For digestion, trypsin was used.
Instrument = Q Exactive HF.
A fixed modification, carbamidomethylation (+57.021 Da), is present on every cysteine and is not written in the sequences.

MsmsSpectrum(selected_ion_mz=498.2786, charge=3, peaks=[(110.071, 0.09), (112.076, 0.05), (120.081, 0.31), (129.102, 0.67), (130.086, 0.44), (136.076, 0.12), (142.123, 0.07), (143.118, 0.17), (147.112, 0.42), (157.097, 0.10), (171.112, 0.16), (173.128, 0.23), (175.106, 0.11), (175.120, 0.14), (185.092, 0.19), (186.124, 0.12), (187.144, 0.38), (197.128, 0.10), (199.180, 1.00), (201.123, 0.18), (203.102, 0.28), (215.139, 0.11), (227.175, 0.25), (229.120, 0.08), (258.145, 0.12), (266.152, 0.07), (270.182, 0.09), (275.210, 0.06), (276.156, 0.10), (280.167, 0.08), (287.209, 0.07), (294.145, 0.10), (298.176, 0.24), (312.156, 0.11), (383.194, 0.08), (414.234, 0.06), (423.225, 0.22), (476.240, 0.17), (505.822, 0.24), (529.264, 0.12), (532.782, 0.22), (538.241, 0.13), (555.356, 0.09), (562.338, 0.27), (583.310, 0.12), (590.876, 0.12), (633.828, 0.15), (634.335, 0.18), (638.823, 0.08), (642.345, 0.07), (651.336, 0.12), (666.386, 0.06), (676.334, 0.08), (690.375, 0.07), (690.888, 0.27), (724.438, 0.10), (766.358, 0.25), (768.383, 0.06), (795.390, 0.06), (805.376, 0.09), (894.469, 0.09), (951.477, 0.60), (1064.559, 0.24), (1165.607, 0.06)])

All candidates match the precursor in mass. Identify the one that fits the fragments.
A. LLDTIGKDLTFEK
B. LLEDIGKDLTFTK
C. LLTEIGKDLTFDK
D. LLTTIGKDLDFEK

LLTTIGKDLDFEK, choice D.

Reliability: firm, 99%
Peak annotations: y1 = 147.112, y2 = 276.156, y3 = 423.225, y4 = 538.241, y5 = 651.336, y6 = 766.358, y7 = 894.469, y8 = 951.477, y8 2+ = 476.240, y9 = 1064.559, y9 2+ = 532.782, y10 = 1165.607, y10 2+ = 583.310, y11 2+ = 633.828, y12 2+ = 690.375, b2 = 227.175, y1-H2O = 129.102, y1-NH3 = 130.086, y2-H2O = 258.145, a2 = 199.180, internal-IG-CO = 143.118, internal-IG = 171.112, internal-TT-CO = 175.106, internal-TT-H2O = 185.092, internal-GK = 186.124, internal-LT-CO = 187.144, internal-LT-H2O = 197.128, internal-DL-CO = 201.123, internal-TT = 203.102, internal-LT = 215.139, internal-DL = 229.120, internal-IGKD = 414.234, Imm-F = 120.081, y11 2+ iso1 = 634.335